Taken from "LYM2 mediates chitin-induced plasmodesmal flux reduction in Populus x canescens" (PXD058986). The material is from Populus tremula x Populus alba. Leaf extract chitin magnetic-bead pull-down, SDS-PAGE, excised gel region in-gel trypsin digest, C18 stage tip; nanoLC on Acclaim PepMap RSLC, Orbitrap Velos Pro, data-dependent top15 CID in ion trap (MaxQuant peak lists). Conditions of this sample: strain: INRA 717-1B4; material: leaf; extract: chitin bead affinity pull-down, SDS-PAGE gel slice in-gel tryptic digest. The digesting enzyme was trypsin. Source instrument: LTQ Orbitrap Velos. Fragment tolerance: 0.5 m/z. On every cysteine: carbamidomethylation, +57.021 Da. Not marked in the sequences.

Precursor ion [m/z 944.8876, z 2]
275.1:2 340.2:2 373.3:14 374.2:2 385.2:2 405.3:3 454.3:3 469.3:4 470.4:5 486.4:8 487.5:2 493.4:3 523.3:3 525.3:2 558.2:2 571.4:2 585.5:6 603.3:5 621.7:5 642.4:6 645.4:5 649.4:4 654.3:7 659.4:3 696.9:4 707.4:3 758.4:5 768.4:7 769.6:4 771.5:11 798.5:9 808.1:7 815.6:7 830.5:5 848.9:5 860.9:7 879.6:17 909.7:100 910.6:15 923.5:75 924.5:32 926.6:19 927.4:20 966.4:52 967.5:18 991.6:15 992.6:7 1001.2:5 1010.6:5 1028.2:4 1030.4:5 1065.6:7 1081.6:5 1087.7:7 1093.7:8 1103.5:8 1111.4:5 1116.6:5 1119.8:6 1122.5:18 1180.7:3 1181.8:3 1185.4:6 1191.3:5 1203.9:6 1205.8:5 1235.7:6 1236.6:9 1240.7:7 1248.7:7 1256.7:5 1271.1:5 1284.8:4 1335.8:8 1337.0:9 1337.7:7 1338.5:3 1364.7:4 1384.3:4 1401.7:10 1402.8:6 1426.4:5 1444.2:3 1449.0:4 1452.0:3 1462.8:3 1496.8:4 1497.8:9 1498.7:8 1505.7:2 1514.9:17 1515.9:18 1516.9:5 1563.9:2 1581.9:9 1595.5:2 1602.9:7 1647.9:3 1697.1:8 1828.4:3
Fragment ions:
- y5, 649.4
- y7, 879.6
- y8, 966.4
- y9, 1065.6
- y10, 1122.5
- y11, 1235.7
- b5, 654.3
- b8, 923.5
- b9, 1010.6
- b10, 1111.4
- b11, 1240.7
- b14, 1581.9
- b12-NH3, 1337.7
- b8 13C, 924.5
- y8 13C, 967.5
- b12-NH3 13C, 1338.5
Ranking:
- DYCSQLGVSTENNLT(fo)C (prob. 0.90)
Molecular formula: C75H117N21O32S2; Precursor mass error: -0.4 ppm; Explained intensity: 31%; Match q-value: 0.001; Neutral mass: 1887.761 Da